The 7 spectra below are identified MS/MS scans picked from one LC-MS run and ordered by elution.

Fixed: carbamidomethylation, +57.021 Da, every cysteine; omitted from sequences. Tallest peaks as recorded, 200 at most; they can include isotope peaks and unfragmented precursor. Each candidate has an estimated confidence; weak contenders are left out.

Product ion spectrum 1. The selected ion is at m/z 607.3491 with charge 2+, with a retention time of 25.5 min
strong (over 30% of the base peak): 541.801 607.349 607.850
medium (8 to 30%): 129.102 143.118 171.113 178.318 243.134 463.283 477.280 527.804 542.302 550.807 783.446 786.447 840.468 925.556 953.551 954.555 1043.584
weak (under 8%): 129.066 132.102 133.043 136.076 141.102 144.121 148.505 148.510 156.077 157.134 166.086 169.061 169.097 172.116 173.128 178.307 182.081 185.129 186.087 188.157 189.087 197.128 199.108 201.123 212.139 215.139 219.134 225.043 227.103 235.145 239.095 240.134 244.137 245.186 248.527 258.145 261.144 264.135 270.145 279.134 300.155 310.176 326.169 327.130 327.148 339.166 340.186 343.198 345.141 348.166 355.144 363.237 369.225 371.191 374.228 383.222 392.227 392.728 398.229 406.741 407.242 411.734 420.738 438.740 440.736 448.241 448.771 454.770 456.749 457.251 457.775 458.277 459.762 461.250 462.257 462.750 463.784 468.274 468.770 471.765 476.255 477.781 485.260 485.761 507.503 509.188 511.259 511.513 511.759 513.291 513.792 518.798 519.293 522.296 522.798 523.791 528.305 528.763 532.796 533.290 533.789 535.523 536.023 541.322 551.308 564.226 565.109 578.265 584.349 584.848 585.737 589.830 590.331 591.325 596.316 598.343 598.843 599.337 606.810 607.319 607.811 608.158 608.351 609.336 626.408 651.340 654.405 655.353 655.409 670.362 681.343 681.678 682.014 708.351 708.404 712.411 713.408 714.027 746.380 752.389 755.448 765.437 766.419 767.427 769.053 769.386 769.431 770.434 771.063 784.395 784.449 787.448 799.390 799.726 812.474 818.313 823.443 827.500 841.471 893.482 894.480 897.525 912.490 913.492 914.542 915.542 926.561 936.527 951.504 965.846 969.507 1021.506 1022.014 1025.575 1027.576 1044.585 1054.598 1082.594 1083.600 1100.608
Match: GLEKRQGALEL
Conf.: 99%
Alternative assignments: -
Precursor mass error: +0.8 ppm
Measured neutral mass: 1212.684 Da
Matched peaks: {"607.35": "precursor^2", "607.85": "precursor^2 iso1", "541.80": "b10^2", "243.13": "y2-H2O", "143.12": "a2", "953.55": "b9", "542.30": "int. EKRQ", "840.47": "b8", "171.11": "b2", "477.28": "b9^2", "1043.58": "y9", "925.56": "a9", "954.56": "b9 iso1", "786.45": "y7", "584.35": "b5", "914.54": "y8", "1082.59": "b10", "598.34": "precursor-H2O^2", "598.84": "precursor-H2O^2 iso1", "132.10": "y1", "522.30": "y9^2", "457.78": "y8^2", "477.78": "b9^2 iso1", "1044.59": "y9 iso1", "841.47": "b8 iso1", "608.35": "precursor^2 iso2", "915.54": "y8 iso1", "261.14": "y2", "787.45": "y7 iso1", "186.09": "int. QG", "532.80": "b10-H2O^2", "812.47": "a8", "420.74": "b8^2", "458.28": "y8^2 iso1", "926.56": "a9 iso1", "769.43": "b7", "513.29": "y9-H2O^2", "1083.60": "b10 iso1", "240.13": "int. EK-H2O", "522.80": "y9^2 iso1", "468.77": "b9-NH3^2", "533.29": "b10-NH3^2", "936.53": "b9-NH3", "823.44": "b8-NH3", "533.79": "b10-NH3^2 iso1", "300.16": "b3", "1025.58": "y9-H2O", "712.41": "b6", "244.14": "y2-H2O iso1", "448.77": "y8-H2O^2", "185.13": "int. AL", "713.41": "b6 iso1", "144.12": "a2 iso1", "172.12": "b2 iso1", "1054.60": "a10", "468.27": "b9-H2O^2", "258.15": "int. EK", "371.19": "int. GALE", "157.13": "int. AL-CO", "374.23": "y3", "129.07": "int. GA", "770.43": "b7 iso1", "411.73": "b8-H2O^2", "513.79": "y9-H2O^2 iso1"}

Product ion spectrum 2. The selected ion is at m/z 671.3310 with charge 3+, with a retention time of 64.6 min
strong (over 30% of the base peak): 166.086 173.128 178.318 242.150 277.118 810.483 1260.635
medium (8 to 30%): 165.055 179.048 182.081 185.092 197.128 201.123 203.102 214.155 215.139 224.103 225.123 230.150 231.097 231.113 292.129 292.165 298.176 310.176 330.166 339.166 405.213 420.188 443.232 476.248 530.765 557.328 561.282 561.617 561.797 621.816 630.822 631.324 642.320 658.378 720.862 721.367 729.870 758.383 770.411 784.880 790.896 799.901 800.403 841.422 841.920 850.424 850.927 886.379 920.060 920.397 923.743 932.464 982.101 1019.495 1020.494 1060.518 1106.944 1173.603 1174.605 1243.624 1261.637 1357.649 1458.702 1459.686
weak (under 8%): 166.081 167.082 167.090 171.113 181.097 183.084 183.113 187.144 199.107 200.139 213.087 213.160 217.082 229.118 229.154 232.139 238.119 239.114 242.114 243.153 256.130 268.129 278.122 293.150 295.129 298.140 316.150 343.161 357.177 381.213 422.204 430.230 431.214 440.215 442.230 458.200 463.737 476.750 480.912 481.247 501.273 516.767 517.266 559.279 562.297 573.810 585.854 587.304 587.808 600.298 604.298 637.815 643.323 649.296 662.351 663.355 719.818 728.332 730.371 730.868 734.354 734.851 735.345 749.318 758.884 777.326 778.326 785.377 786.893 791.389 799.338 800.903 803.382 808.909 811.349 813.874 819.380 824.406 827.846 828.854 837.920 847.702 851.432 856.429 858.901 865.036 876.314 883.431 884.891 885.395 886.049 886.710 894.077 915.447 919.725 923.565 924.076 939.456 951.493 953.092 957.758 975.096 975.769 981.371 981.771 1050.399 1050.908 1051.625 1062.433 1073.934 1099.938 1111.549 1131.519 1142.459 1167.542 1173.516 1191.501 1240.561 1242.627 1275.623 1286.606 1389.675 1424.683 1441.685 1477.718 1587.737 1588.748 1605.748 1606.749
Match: IQYKEGFGHLSPTGTTEF
Conf.: 90%
Alternative assignments: -
Precursor mass error: +1.2 ppm
Measured neutral mass: 2010.971 Da
Matched peaks: {"166.09": "y1", "242.15": "b2", "277.12": "y2-H2O", "1260.64": "b11", "799.90": "b15-H2O^2", "1261.64": "b11 iso1", "1173.60": "b10", "800.40": "b15-H2O^2 iso1", "630.82": "b11^2", "850.42": "b16-H2O^2", "850.93": "b16-H2O^2 iso1", "758.38": "b14^2", "631.32": "b11^2 iso1", "405.21": "b3", "729.87": "b13^2", "1060.52": "b9", "298.18": "int. LSP", "721.37": "b13-H2O^2 iso1", "720.86": "b13-H2O^2", "1174.61": "b10 iso1", "621.82": "b11-H2O^2", "225.12": "b2-NH3", "530.77": "b9^2", "214.16": "a2", "343.16": "int. SPTG", "167.09": "y1 iso1", "758.88": "b14^2 iso1", "800.90": "b15-H2O^2 iso2", "243.15": "b2 iso1", "278.12": "y2-H2O iso1", "662.35": "b5", "730.37": "b13^2 iso1", "238.12": "int. PTG-H2O", "357.18": "int. PTGT", "1242.63": "b11-H2O", "808.91": "b15^2", "730.87": "b13^2 iso2", "663.36": "b5 iso1", "295.13": "y2", "851.43": "b16-H2O^2 iso2", "587.30": "b10^2", "256.13": "int. PTG"}

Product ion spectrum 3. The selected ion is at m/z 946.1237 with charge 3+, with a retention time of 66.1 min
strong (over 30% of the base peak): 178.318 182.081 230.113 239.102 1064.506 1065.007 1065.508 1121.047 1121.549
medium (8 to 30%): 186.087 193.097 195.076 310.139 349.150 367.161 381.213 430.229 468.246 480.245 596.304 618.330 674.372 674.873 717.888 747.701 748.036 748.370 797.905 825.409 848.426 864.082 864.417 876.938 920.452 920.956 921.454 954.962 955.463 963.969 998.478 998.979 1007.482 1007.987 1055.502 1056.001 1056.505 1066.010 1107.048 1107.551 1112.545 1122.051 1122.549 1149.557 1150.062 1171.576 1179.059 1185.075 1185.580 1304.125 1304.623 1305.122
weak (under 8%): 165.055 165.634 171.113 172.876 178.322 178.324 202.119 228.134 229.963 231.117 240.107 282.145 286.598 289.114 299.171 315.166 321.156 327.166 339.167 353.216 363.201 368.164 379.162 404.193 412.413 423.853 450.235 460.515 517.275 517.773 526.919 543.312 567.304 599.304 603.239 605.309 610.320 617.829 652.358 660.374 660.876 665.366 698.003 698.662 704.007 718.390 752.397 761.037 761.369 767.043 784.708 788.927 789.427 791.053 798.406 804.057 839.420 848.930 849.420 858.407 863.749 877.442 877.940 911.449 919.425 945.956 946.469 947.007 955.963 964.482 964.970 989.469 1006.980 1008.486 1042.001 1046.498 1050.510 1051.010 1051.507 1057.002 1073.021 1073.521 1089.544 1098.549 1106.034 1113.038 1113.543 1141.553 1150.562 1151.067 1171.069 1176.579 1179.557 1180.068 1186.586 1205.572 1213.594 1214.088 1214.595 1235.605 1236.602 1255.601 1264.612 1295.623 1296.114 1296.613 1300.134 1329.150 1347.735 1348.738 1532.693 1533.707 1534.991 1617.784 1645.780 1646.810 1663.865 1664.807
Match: TQPPSVSGAPGQRVTISCTGSSSNIGAGY
Conf.: 90%
Alternative assignments: -
Precursor mass error: +1.2 ppm
Measured neutral mass: 2835.349 Da
Matched peaks: {"239.10": "y2", "230.11": "b2", "182.08": "y1", "1304.62": "y27^2 iso1", "367.16": "y4", "349.15": "y4-H2O", "480.25": "y5", "1305.12": "y27^2 iso2", "381.21": "int. PPSV", "1179.06": "b24^2", "1304.13": "y27^2", "186.09": "int. GAG", "310.14": "y3", "825.41": "b9", "468.25": "int. PPSVS", "1295.62": "y27-NH3^2", "282.15": "int. PPS", "231.12": "b2 iso1", "1296.11": "y27-NH3^2 iso1", "1179.56": "b24^2 iso1", "1255.60": "y26^2", "610.32": "b6", "327.17": "b3", "1180.07": "b24^2 iso2", "368.16": "y4 iso1", "1296.61": "y27-NH3^2 iso2", "1663.87": "b17", "1042.00": "y21^2", "1235.61": "b25^2", "289.11": "int. SSN", "299.17": "a3", "240.11": "y2 iso1", "202.12": "a2", "788.93": "b16^2", "315.17": "int. SNI"}

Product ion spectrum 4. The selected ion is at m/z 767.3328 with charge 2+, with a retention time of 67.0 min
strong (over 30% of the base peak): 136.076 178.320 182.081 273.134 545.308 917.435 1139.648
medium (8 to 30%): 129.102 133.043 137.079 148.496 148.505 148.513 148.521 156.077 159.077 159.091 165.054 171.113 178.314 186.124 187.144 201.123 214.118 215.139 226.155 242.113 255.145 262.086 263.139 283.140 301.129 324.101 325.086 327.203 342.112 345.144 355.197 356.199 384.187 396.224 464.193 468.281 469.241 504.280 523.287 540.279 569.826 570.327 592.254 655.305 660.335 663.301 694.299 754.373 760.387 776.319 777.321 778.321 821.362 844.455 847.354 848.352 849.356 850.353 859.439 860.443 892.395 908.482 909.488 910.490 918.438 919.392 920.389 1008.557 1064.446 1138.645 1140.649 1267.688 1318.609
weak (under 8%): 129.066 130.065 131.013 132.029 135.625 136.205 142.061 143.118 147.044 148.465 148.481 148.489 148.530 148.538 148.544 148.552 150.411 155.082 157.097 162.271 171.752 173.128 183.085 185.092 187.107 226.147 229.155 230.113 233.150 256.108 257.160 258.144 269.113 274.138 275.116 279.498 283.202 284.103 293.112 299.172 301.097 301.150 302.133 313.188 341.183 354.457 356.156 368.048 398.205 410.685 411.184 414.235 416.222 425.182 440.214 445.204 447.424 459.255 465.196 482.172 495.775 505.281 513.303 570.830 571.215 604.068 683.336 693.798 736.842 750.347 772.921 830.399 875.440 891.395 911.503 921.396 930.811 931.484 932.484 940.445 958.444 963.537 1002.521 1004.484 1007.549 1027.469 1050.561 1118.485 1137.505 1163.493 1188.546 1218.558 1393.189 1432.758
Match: NVSLVM[+15.9949]SDTAGTCY
Conf.: 90%
Alternative assignments: -
Precursor mass error: +1.5 ppm
Measured neutral mass: 1532.651 Da
Matched peaks: {"136.08": "imm Y", "182.08": "y1", "342.11": "y2", "186.12": "a2", "133.04": "imm C(cam)", "214.12": "b2", "396.22": "b4-H2O", "660.34": "b6", "283.14": "b3-H2O", "324.10": "y2-H2O", "137.08": "imm Y iso1", "414.24": "b4", "571.22": "y5", "482.17": "y4-H2O", "513.30": "b5", "183.09": "y1 iso1", "301.15": "b3"}

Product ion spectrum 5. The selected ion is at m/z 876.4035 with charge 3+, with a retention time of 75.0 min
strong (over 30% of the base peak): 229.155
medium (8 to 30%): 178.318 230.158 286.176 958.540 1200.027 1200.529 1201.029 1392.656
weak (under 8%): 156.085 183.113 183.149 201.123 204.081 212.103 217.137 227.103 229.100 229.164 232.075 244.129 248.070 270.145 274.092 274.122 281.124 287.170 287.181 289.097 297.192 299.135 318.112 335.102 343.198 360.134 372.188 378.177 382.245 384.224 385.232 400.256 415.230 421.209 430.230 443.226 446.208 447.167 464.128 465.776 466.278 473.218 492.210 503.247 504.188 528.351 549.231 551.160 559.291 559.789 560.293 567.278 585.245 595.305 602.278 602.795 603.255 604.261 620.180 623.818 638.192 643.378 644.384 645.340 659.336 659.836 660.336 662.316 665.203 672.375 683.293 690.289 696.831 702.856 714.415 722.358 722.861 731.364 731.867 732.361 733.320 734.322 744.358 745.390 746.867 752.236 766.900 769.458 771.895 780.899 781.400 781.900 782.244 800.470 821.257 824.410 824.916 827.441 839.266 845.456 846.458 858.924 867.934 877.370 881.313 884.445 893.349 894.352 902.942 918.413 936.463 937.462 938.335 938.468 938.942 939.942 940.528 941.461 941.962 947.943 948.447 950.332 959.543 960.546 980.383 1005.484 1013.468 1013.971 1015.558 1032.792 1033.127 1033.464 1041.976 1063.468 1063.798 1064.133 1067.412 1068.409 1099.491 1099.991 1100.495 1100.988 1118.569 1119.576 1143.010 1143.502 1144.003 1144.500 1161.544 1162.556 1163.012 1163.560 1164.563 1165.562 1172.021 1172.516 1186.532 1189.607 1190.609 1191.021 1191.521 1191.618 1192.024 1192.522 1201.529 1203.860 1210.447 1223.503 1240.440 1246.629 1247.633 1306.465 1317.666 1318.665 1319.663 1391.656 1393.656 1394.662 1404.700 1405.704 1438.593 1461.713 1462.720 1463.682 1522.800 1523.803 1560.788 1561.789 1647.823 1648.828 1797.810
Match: GTKIKDAMICAGASGVSSCMGDSGGPL
Conf.: 99%
Alternative assignments: -
Precursor mass error: +1.0 ppm
Measured neutral mass: 2626.189 Da
Matched peaks: {"229.16": "y2", "1200.53": "b25^2 iso1", "286.18": "y3", "1200.03": "b25^2", "958.54": "b9", "230.16": "y2 iso1", "1201.03": "b25^2 iso2", "845.46": "b8", "959.54": "b9 iso1", "1317.67": "b13", "602.28": "y7", "289.10": "int. CAG", "1118.57": "b10", "400.26": "b4", "1192.02": "b25-H2O^2 iso2", "1099.99": "b22^2 iso1", "1191.52": "b25-H2O^2 iso1", "212.10": "int. GGP", "1189.61": "b11", "1560.79": "b16", "1190.61": "b11 iso1", "430.23": "y5", "780.90": "b16^2", "1201.53": "b25^2 iso3", "343.20": "y4", "1191.02": "b25-H2O^2", "360.13": "int. CAGA", "1318.67": "b13 iso1", "232.08": "int. CA", "1099.49": "b22^2", "781.40": "b16^2 iso1", "1561.79": "b16 iso1", "733.32": "y8", "846.46": "b8 iso1", "1246.63": "b12", "714.42": "b7", "1067.41": "y11", "1144.00": "b23^2 iso2", "1100.50": "b22^2 iso2", "893.35": "y9", "948.45": "b19^2 iso1", "659.34": "b13^2", "623.82": "b12^2", "274.12": "int. IC", "1163.01": "b24-NH3^2", "722.36": "b15-H2O^2", "947.94": "b19^2", "731.36": "b15^2", "1223.50": "y13", "1438.59": "y16", "335.10": "int. SSC", "528.35": "b5", "244.13": "int. KD", "270.15": "b3-NH3", "1013.97": "b20^2 iso1", "867.93": "b18^2", "382.25": "b4-H2O", "1068.41": "y11 iso1", "1041.98": "b21^2", "248.07": "int. SC", "1404.70": "b14", "980.38": "y10", "827.44": "b8-H2O", "643.38": "b6", "858.92": "b18-H2O^2", "940.53": "b9-H2O", "1100.99": "b22^2 iso3", "731.87": "b15^2 iso1", "318.11": "int. DAM", "204.08": "int. CA-CO", "722.86": "b15-H2O^2 iso1", "1462.72": "b15 iso1", "824.92": "b17^2 iso1", "1143.01": "b23^2", "1013.47": "b20^2", "824.41": "b17^2", "464.13": "int. CMGD", "960.55": "b9 iso2", "1247.63": "b12 iso1", "1405.70": "b14 iso1", "702.86": "b14^2", "734.32": "y8 iso1", "446.21": "int. KDAM", "299.14": "int. SGGP", "781.90": "b16^2 iso2", "1319.66": "b13 iso2", "659.84": "b13^2 iso1", "1461.71": "b15", "1143.50": "b23^2 iso1", "287.17": "b3", "287.18": "y3 iso1", "1648.83": "b17 iso1", "1192.52": "b25-H2O^2 iso3", "894.35": "y9 iso1", "1647.82": "b17", "595.31": "b11^2", "938.94": "b19-H2O^2", "644.38": "b6 iso1", "1144.50": "b23^2 iso3", "771.90": "b16-H2O^2", "1119.58": "b10 iso1", "1191.62": "b11 iso2"}

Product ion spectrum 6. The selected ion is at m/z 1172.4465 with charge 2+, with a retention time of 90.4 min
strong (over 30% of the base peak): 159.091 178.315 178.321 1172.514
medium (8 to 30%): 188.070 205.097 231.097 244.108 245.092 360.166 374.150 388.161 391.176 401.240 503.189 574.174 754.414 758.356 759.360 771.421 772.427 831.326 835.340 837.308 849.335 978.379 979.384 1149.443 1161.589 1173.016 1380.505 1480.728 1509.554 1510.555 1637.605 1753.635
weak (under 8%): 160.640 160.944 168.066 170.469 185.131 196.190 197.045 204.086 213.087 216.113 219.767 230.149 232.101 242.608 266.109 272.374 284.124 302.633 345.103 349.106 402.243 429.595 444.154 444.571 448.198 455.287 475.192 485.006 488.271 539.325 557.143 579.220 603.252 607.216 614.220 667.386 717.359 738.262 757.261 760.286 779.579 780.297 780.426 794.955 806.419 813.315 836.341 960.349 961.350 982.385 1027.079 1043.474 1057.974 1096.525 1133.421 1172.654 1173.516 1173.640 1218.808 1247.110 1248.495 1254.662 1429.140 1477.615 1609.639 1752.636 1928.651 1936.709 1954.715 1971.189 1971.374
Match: DNDNDKFEGNCAEQDGSGWW
Conf.: 99%
Alternative assignments: -
Precursor mass error: +0.6 ppm
Measured neutral mass: 2342.878 Da
Matched peaks: {"159.09": "imm W", "978.38": "b8", "391.18": "y2", "849.34": "b7", "1149.44": "b10", "1637.61": "b14", "1380.51": "b12", "388.16": "int. GSGW", "979.38": "b8 iso1", "205.10": "y1", "574.17": "b5", "1753.64": "b15 iso1", "1510.56": "b13 iso1", "831.33": "b7-H2O", "1509.55": "b13", "835.34": "y7", "1752.64": "b15", "448.20": "y3", "836.34": "y7 iso1", "557.14": "b5-NH3", "345.10": "b3"}

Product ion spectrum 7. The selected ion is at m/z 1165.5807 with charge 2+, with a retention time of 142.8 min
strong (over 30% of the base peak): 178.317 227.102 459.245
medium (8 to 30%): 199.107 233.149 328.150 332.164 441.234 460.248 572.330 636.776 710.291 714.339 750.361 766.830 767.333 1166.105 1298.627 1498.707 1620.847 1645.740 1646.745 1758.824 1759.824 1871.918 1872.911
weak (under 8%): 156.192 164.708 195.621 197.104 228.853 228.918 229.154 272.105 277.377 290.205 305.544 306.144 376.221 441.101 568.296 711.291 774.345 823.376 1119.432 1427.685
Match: ILPDQDKMEEVEAM[+15.9949]LLPETL
Conf.: 90%
Alternative assignments: -
Precursor mass error: +1.5 ppm
Measured neutral mass: 2329.147 Da
Matched peaks: {"459.25": "y4", "328.15": "int. PET", "460.25": "y4 iso1", "441.23": "y4-H2O", "1646.75": "b14 iso1", "1645.74": "b14", "1871.92": "b16", "1872.91": "b16 iso1", "1298.63": "b11", "714.34": "b12^2", "233.15": "y2", "332.16": "int. AM[+15.9949]L", "1759.82": "b15 iso1", "1758.82": "b15", "1498.71": "b13", "572.33": "y5", "823.38": "b14^2", "1427.69": "b12"}

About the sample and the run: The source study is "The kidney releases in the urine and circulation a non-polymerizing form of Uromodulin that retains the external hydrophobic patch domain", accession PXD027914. Taxon: Homo sapiens. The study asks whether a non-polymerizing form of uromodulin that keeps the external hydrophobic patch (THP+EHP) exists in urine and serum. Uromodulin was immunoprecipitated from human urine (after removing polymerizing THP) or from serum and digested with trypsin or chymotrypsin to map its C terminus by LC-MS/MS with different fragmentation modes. Experimental condition: method: Orbitrap Fusion Lumos, chymotrypsin digest, EThcD. Enzymatic digestion was performed using chymotrypsin. Fragmentation was done with HCD.